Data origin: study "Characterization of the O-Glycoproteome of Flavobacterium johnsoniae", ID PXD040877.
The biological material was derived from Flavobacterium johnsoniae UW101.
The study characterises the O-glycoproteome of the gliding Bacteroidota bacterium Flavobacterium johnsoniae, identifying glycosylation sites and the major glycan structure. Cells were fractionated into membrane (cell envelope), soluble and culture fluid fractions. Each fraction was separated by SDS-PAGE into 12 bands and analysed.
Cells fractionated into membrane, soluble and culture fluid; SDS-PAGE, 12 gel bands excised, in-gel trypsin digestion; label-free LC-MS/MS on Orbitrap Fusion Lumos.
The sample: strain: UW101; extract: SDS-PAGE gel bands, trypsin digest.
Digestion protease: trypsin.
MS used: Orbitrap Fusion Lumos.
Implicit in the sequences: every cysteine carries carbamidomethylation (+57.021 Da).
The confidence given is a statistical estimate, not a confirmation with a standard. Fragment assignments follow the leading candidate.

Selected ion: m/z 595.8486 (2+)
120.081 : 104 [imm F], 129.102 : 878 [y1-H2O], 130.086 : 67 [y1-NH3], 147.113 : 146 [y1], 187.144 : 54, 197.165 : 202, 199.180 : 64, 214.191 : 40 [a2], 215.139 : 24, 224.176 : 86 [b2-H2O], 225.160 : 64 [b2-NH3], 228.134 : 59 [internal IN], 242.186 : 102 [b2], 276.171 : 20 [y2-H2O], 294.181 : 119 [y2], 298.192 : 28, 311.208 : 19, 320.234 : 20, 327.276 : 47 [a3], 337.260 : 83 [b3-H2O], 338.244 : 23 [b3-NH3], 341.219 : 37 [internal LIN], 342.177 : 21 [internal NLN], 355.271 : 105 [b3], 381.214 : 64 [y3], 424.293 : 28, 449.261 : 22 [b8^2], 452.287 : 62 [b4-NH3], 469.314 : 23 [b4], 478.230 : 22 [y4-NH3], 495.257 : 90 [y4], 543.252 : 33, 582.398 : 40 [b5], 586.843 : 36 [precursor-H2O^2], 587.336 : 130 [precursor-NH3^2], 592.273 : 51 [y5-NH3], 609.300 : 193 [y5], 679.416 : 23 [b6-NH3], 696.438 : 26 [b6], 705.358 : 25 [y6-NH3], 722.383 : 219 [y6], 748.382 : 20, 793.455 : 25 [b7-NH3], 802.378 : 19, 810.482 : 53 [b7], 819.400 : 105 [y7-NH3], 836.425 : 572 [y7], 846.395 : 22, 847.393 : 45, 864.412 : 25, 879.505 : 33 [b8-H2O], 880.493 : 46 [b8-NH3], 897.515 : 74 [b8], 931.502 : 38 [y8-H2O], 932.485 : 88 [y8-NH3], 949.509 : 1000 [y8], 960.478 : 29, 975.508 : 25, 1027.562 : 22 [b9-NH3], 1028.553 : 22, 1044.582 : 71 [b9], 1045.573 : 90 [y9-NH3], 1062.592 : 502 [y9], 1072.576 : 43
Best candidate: KLINLNNSFK
Reliability: 99%
Mods: none
Precursor error: +0.6 ppm
Cleavages seen: 9 of 9
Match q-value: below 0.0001
Source protein: Surface antigen BspA-like (Fjoh_3983, A5FCS8)
Taxon: Flavobacterium johnsoniae
Neutral mass: 1189.683 Da
Order taken from the database: none